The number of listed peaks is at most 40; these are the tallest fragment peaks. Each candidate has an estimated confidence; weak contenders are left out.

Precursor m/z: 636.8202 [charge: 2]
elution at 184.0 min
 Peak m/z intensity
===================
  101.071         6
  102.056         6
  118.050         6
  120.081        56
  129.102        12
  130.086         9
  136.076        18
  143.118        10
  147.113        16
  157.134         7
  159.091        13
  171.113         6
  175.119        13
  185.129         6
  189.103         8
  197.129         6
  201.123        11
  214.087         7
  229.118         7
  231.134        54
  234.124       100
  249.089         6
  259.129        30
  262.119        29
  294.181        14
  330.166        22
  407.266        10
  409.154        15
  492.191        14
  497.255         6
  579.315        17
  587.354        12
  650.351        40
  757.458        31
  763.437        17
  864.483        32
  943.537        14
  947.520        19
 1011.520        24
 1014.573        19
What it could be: {"[Carbamidomethyl]-GFM[Oxidation]TIAGDLFK": "70%", "none of these": "30%"}
Interpreted peaks:
m/z 147.113: y1
m/z 294.181: y2
m/z 407.266: y3
m/z 579.315: y5
m/z 650.351: y6
m/z 763.437: y7
m/z 864.483: y8
m/z 1011.520: y9
m/z 262.119: b2
m/z 409.154: b3
m/z 129.102: y1-H2O
m/z 130.086: y1-NH3
m/z 947.520: y9-CH4SO
m/z 497.255: y9-H2O²⁺
m/z 492.191: b4-H2O
m/z 234.124: a2
m/z 157.134: int(IA-CO)
m/z 185.129: int(IA)
m/z 201.123: int(DL-CO)
m/z 229.118: int(DL)
m/z 249.089: int(M[Oxidation]T)
m/z 120.081: imm. F

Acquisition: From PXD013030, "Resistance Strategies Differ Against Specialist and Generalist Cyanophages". Conditions of this sample: organism: Synechococcus; treatment: cyanophage infection. Cleavage enzyme: trypsin. Acquisition details: instrument Q Exactive, fragmentation HCD.